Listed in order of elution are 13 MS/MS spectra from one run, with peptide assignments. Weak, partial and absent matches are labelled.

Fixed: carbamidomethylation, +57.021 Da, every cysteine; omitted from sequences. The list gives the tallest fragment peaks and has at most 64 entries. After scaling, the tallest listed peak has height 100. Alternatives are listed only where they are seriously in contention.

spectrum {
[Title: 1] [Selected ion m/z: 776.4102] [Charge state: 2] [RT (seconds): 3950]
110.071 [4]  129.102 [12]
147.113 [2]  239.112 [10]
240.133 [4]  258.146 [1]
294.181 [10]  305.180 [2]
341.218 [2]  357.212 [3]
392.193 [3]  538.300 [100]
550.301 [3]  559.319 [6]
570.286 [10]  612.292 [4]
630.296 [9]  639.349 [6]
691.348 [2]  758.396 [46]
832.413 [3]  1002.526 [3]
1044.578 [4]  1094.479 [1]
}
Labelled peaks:
| m/z | ion |
|---|---|
| 147.11 | y(1) +K |
| 559.32 | y(5) |
| 832.41 | y(8) +TGN(deam) |
| 1002.53 | y(10) +GI |
| 570.29 | y(11)^2 +H |
| 691.35 | y(13)^2 +LE |
| 550.30 | b(5) |
| 129.10 | y(1)-18 |
| 258.15 | y(2)-17 |
| 357.21 | y(3)-17 |
| 110.07 | immonium H |
Putative peptide: AVLEHGITGN(deam)GQVQK, uncertain, 55%; alternatively AVLEHGITGNGEVQK, outside chance, 30%; alternatively none of these, outside chance, 15%

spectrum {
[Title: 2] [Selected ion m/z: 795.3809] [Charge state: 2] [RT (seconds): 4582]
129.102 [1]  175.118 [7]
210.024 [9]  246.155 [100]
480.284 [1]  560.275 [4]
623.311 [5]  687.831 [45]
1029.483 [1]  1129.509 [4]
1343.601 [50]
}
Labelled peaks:
| m/z | ion |
|---|---|
| 175.12 | y(1) +R |
| 246.16 | y(2) +A |
| 560.28 | y(6) |
| 623.31 | y(12)^2 |
| 687.83 | y(13)^2 +E |
| 1029.48 | b(9) |
| 1343.60 | b(13) |
| 1129.51 | y(11)-17 |
Putative peptide: VDEVTRAEEGAADAR via the M+1 peak, probable, 90%

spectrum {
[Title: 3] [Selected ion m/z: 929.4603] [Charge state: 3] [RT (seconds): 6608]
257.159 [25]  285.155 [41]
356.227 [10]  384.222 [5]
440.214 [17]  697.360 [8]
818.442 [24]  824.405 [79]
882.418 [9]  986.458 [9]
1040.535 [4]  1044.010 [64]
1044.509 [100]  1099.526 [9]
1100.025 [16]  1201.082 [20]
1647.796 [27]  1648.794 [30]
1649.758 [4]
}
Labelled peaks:
| m/z | ion |
|---|---|
| 1040.54 | y(10) |
| 1647.80 | y(16) |
| 824.41 | y(16)^2 |
| 1044.01 | y(20)^2 |
| 285.16 | b(4) |
| 384.22 | b(5) +V |
| 697.36 | b(8) +GQQ |
| 1099.53 | y(21)-17^2 |
| 257.16 | a(4) |
| 356.23 | a(5) |
| 440.21 | internal PNID |
| 1044.51 | y(20)^2 M+1 |
| 1100.03 | y(21)-17^2 M+1 |
| 1648.79 | y(16) M+1 |
Putative peptide: GAGVVGQQPNIDPGQSHTYSSGAVISTR via the M+3 peak, outside chance, 35%; alternatively GAGVVGQQPN(deam)IDPGQSHTYSSGAVISTR via the M+2 peak, outside chance, 25%; alternatively none of these, uncertain, 40%

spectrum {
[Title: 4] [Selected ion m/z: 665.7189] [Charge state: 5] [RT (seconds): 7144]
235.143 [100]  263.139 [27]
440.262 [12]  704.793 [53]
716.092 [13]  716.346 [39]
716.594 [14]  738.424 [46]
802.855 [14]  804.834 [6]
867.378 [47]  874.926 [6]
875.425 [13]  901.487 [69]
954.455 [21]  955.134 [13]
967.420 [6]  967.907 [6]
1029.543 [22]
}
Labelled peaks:
| m/z | ion |
|---|---|
| 440.26 | y(4) |
| 738.42 | y(7) +AQV |
| 901.49 | y(8) +Y |
| 1029.54 | y(9) +Q |
| 954.46 | y(25)^3 |
| 263.14 | b(2) +VY |
| 235.14 | a(2) |
Putative peptide: VYAEPGFNDHRENPEDPVEVQYAQVHGVK via the M+1 peak, uncertain, 55%; alternatively none of these, uncertain, 45%

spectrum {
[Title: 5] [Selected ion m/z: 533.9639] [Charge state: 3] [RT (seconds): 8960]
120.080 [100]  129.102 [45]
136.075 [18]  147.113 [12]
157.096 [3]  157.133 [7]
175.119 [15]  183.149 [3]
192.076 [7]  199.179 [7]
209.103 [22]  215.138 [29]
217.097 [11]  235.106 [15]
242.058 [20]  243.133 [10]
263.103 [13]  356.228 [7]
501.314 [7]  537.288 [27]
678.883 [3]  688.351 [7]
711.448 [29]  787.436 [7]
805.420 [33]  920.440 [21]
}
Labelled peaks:
| m/z | ion |
|---|---|
| 175.12 | y(1) +R |
| 688.35 | y(6) |
| 787.44 | y(7) +V |
| 678.88 | y(12)^2 |
| 243.13 | b(2) +LE |
| 215.14 | a(2) |
Putative peptide: LEALEKQVAELEAR via the M+1 peak, favoured, 75%; alternatively none of these, outside chance, 25%

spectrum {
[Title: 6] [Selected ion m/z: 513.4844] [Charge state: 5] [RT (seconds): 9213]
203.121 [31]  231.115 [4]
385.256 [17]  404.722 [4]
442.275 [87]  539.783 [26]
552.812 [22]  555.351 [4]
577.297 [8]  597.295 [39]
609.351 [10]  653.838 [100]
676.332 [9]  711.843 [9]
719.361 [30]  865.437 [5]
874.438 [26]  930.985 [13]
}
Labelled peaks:
| m/z | ion |
|---|---|
| 385.26 | y(3) +PIR |
| 442.28 | y(4) +G |
| 555.35 | y(5) +I |
| 874.44 | b(16)^2 |
| 930.99 | b(17)^2 +L |
| 865.44 | b(16)-18^2 |
Putative peptide: ELQATSHRPLLHYSGGLFIGPIR via the M+1 peak, uncertain, 60%; alternatively none of these, uncertain, 40%

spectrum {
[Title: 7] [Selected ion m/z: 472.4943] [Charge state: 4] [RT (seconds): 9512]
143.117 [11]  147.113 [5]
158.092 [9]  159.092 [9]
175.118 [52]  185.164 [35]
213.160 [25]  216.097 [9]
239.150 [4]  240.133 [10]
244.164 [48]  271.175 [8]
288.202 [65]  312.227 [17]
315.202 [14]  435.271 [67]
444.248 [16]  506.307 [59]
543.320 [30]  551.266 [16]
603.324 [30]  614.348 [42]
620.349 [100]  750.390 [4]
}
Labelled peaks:
| m/z | ion |
|---|---|
| 175.12 | y(1) +R |
| 288.20 | y(2) +L |
| 435.27 | y(3) +F |
| 506.31 | y(4) +A |
| 620.35 | y(5) +N |
| 158.09 | y(1)-17 |
| 271.18 | y(2)-17 |
| 603.32 | y(5)-17 |
| 750.39 | y(6)-17 |
| 239.15 | b(2)-18 |
| 240.13 | b(2)-17 |
| 551.27 | b(10)-18^2 |
| 216.10 | internal SQ |
Putative peptide: QKDFDKASQAFNAFLR via the M+1 peak, probable, 90%

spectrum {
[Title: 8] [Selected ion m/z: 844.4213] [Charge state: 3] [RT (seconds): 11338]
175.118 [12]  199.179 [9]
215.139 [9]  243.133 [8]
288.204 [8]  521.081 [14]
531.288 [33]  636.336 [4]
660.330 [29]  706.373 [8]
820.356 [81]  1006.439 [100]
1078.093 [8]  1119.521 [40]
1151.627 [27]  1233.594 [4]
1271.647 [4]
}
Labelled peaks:
| m/z | ion |
|---|---|
| 175.12 | y(1) +R |
| 288.20 | y(2) +I |
| 531.29 | y(5) +GGE |
| 660.33 | y(6) +E |
| 820.36 | y(7) +C |
| 1006.44 | y(8) +W |
| 1119.52 | y(9) +L |
| 706.37 | b(13)^2 |
| 1151.63 | b(11)-17 |
| 215.14 | internal EL-28 |
| 243.13 | internal EL |
Putative peptide: KLPVLNFGGQNNELWCEGGEIR via the M+1 peak, probable, 90%

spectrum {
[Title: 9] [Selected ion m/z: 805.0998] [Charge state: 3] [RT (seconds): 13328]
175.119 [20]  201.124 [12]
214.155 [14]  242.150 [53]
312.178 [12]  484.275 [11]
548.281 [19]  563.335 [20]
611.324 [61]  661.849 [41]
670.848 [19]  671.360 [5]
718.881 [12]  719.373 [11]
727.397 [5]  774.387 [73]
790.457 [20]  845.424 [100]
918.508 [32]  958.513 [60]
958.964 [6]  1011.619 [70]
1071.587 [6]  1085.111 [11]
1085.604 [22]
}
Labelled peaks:
| m/z | ion |
|---|---|
| 175.12 | y(1) +R |
| 312.18 | y(2) +H |
| 611.32 | y(5) +GLE |
| 774.39 | y(6) +Y |
| 845.42 | y(7) +A |
| 958.51 | y(8) +L |
| 1071.59 | y(9) +L |
| 242.15 | b(2) +QI |
| 670.85 | b(13)^2 |
| 727.40 | b(14)^2 +L |
| 548.28 | b(11)-18^2 |
| 661.85 | b(13)-18^2 |
| 718.88 | b(14)-17^2 |
| 214.16 | a(2) |
Putative peptide: QIVFTHGATSALNLLAYGLEHR via the M+2 peak, probable, 85%; alternatively none of these, outside chance, 15%

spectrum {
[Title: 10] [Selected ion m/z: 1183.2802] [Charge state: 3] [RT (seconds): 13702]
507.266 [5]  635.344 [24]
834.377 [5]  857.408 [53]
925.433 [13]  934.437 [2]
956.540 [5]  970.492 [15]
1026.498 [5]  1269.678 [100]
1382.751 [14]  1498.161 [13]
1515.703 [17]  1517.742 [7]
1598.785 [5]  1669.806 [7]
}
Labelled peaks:
| m/z | ion |
|---|---|
| 956.54 | y(9) |
| 1269.68 | y(12) +PTD |
| 635.34 | y(12)^2 |
| 1382.75 | y(13) +I |
| 925.43 | b(8) |
| 834.38 | b(15)^2 |
| 934.44 | b(17)^2 +IS |
| 1026.50 | b(19)^2 +LA |
Putative peptide: AYDPDHLLGEQEELGISLALIPTDTPGVEIGKR via the M+1 peak, uncertain, 60%; alternatively none of these, uncertain, 40%

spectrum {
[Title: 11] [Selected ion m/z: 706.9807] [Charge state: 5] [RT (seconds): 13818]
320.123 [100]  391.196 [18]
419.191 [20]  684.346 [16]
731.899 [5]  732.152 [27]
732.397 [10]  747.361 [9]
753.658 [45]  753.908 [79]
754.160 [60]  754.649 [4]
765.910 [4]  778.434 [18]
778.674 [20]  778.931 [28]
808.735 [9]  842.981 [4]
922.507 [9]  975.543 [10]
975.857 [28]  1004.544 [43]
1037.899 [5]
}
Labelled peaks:
| m/z | ion |
|---|---|
| 765.91 | y(15)^2 |
| 922.51 | y(18)^2 +SLI |
| 975.54 | y(28)^3 |
| 1004.54 | y(29)^3 +S |
| 320.12 | b(3) +GFD |
| 419.19 | b(4) +V |
| 391.20 | a(4) |
Putative peptide: GFDVVSGGTQNHLFLLSLIKQEISGKDADAALGK via the M+2 peak, uncertain, 55%; alternatively none of these, uncertain, 45%

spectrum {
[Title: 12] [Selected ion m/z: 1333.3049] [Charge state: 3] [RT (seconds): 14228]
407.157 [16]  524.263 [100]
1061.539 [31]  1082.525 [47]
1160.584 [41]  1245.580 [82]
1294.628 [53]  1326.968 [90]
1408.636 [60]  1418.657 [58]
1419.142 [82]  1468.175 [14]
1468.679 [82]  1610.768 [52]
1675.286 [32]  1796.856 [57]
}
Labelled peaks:
| m/z | ion |
|---|---|
| 524.26 | y(3) +YWR |
| 1082.53 | y(8) |
| 1245.58 | y(9) +Y |
| 1408.64 | y(10) +Y |
| 1796.86 | y(14) |
| 1418.66 | y(24)^2 |
| 1468.18 | y(25)^2 +V |
| 407.16 | b(4) |
| 1061.54 | b(10) |
| 1160.58 | b(11) +V |
| 1294.63 | b(25)^2 |
| 1326.97 | precursor-17^3 |
| 1468.68 | y(25)^2 M+1 |
Putative peptide: DSFGLKEANVVGGTYAFTDNLSTSLYYSKVEDYWR via the M+2 peak, outside chance, 30%; alternatively DSFGLKEANVVGGTYAFTDN(deam)LSTSLYYSKVEDYWR via the M+1 peak, outside chance, 30%; alternatively none of these, uncertain, 40%

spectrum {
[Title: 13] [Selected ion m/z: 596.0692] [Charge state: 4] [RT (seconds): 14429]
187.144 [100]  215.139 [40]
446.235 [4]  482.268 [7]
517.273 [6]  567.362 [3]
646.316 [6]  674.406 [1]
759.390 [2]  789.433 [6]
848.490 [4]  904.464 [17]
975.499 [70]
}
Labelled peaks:
| m/z | ion |
|---|---|
| 446.24 | y(4) |
| 517.27 | y(5) +A |
| 646.32 | y(6) +E |
| 759.39 | y(7) +I |
| 215.14 | b(2) +LT |
| 187.14 | a(2) |
Putative peptide: LTVMAEAHKLVEEAVIEAAAER via the M+1 peak, uncertain, 60%; alternatively none of these, uncertain, 40%

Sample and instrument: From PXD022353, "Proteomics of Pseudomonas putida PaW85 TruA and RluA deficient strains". The sample comes from Pseudomonas putida KT2440. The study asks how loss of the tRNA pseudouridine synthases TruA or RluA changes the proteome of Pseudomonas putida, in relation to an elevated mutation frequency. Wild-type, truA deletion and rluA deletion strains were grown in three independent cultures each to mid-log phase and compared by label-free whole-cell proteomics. Experimental condition: strain: PaW85 (KT2440 isogenic); material: whole cells; genotype: rluA deletion; medium: M9 glucose + casamino acids; time: mid-log phase. Proteins were digested with trypsin. The experiment used LTQ Orbitrap XL as its mass spectrometer.